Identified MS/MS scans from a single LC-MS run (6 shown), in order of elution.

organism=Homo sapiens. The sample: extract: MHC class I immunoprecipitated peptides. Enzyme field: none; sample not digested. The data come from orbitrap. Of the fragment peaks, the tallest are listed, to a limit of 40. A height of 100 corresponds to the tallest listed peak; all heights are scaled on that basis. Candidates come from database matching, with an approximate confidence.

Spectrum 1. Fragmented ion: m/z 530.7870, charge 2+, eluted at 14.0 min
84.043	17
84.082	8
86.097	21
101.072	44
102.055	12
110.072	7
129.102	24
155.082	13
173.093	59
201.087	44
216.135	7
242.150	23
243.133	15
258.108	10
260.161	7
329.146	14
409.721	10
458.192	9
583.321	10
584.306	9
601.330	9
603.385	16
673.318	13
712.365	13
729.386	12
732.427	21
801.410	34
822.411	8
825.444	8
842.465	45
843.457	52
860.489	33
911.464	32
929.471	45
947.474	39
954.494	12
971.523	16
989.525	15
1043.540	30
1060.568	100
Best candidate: AEQEKSKQI
Confidence: confident
Molecular formula: C44H77N13O17 | Calculated monoisotopic mass: 1059.5560 Da | Precursor error: +3.2 ppm | Backbone bonds with an ion: 7 of 8 | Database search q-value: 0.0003 | Organism: Homo sapiens | Residues whose order the peaks leave open: K5-S6
Explained peaks:
m/z 84.04: imm E-H2O
m/z 84.08: imm K-NH3
m/z 86.10: imm L/I
m/z 101.07: imm Q
m/z 102.06: imm E
m/z 173.09: a2
m/z 201.09: b2
m/z 216.14: int. KS
m/z 242.15: y2-H2O
m/z 243.13: y2-NH3
m/z 258.11: int. EQ
m/z 260.16: y2
m/z 329.15: b3
m/z 458.19: b4
m/z 603.39: y5
m/z 673.32: b6
m/z 732.43: y6
m/z 801.41: b7
m/z 843.46: y7-NH3
m/z 860.49: y7
m/z 911.46: b8-H2O
m/z 929.47: b8
m/z 971.52: y8-H2O
m/z 989.53: y8
m/z 1060.57: precursor

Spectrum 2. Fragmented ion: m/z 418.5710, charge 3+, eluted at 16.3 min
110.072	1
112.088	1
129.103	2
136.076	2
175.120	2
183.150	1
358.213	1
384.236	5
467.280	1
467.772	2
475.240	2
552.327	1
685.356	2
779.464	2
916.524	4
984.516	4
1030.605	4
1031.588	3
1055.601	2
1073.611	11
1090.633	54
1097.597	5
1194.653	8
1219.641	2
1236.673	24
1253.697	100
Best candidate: RLGGPAARHRY
Confidence: fairly confident
Molecular formula: C54H88N22O13 | Calculated monoisotopic mass: 1252.6901 Da | Precursor error: +0.8 ppm | Backbone bonds with an ion: 6 of 10 | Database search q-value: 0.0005 | Organism: Homo sapiens | Residues whose order the peaks leave open: P5-A6, A7-R8, R10-Y11
Explained peaks:
m/z 110.07: imm H
m/z 112.09: imm R-NH3
m/z 136.08: imm Y
m/z 384.24: b4
m/z 475.24: y3
m/z 552.33: b6
m/z 685.36: y5-NH3
m/z 779.46: b8
m/z 916.52: b9
m/z 984.52: y9
m/z 1055.60: b10-NH3
m/z 1097.60: y10
m/z 1253.70: precursor

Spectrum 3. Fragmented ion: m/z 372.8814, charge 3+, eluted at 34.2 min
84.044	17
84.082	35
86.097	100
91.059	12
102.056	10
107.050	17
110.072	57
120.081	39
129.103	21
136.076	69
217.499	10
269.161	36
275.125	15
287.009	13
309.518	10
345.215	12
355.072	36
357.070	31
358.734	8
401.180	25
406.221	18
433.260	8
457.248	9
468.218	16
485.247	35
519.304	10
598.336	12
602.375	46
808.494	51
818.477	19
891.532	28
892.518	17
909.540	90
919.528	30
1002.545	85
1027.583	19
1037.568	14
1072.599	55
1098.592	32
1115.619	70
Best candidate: QRAEIIHHL
Confidence: confident
Molecular formula: C49H81N17O13 | Calculated monoisotopic mass: 1115.6200 Da | Precursor error: +2.1 ppm | Backbone bonds with an ion: 4 of 8 | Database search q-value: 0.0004 | Organism: Homo sapiens | Residues whose order the peaks leave open: Q1-E4, H8-L9
Explained peaks:
m/z 84.04: imm E-H2O
m/z 86.10: imm L/I
m/z 102.06: imm E
m/z 110.07: imm H
m/z 269.16: y2
m/z 406.22: y3
m/z 468.22: b4-NH3
m/z 485.25: b4
m/z 519.30: y4
m/z 598.34: b5

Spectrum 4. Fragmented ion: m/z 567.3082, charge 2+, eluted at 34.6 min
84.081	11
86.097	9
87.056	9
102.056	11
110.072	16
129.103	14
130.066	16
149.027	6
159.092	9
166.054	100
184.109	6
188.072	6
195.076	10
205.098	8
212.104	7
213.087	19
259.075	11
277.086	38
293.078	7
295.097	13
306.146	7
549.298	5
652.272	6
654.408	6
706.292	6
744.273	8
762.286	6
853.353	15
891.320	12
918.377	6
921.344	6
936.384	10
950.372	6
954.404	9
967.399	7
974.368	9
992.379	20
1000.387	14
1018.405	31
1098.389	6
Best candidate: RQQKLSSTW
Confidence: fairly confident
Molecular formula: C49H80N16O15 | Calculated monoisotopic mass: 1132.5989 Da | Precursor error: +2.6 ppm | Backbone bonds with an ion: 3 of 8 | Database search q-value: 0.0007 | Organism: Homo sapiens | Residues whose order the peaks leave open: R1-L5
Explained peaks:
m/z 84.08: imm K-NH3
m/z 86.10: imm L/I
m/z 159.09: imm W
m/z 205.10: y1
m/z 306.15: y2
m/z 654.41: b5

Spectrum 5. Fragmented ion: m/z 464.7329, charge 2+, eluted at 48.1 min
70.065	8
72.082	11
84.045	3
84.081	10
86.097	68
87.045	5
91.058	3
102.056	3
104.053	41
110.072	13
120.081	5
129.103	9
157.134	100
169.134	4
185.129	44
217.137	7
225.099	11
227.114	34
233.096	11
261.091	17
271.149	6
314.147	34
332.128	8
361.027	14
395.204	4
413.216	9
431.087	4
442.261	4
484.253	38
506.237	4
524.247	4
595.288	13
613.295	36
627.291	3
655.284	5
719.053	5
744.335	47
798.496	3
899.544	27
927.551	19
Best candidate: ALMEAVSHA
Confidence: confident
Molecular formula: C39H65N11O13S | Calculated monoisotopic mass: 927.4484 Da | Precursor error: +3.1 ppm | Backbone bonds with an ion: 6 of 8 | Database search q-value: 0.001 | Organism: Homo sapiens | Residues whose order the peaks leave open: A1-L2, H8-A9
Explained peaks:
m/z 72.08: imm V
m/z 84.05: imm E-H2O
m/z 86.10: imm L/I
m/z 102.06: imm E
m/z 104.05: imm M
m/z 110.07: imm H
m/z 157.13: a2
m/z 185.13: b2
m/z 225.10: int. SH
m/z 227.11: y2
m/z 233.10: int. ME-CO
m/z 261.09: int. ME
m/z 314.15: y3
m/z 332.13: int. MEA
m/z 395.20: y4-H2O
m/z 413.22: y4
m/z 484.25: y5
m/z 595.29: y6-H2O
m/z 613.30: y6
m/z 744.34: y7

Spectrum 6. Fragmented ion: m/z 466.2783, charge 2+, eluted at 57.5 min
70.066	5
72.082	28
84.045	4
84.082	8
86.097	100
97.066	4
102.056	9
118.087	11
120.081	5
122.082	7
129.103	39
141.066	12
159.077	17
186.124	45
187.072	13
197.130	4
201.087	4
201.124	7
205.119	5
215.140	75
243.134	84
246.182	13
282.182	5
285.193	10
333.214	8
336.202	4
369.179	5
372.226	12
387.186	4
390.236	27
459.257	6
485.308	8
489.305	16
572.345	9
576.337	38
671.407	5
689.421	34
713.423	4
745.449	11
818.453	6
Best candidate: LEISVGKSV
Confidence: confident
Molecular formula: C41H74N10O14 | Calculated monoisotopic mass: 930.5386 Da | Precursor error: +3.7 ppm | Backbone bonds with an ion: 7 of 8 | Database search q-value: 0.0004 | Organism: Homo sapiens | Residues whose order the peaks leave open: L1-E2
Explained peaks:
m/z 72.08: imm V
m/z 84.05: imm E-H2O
m/z 84.08: imm K-NH3
m/z 86.10: imm L/I
m/z 102.06: imm E
m/z 118.09: y1
m/z 186.12: int. GK
m/z 201.12: int. IS
m/z 205.12: y2
m/z 215.14: a2
m/z 243.13: b2
m/z 285.19: int. VGK
m/z 333.21: y3
m/z 372.23: y4-H2O
m/z 390.24: y4
m/z 489.31: y5
m/z 576.34: y6
m/z 671.41: y7-H2O
m/z 689.42: y7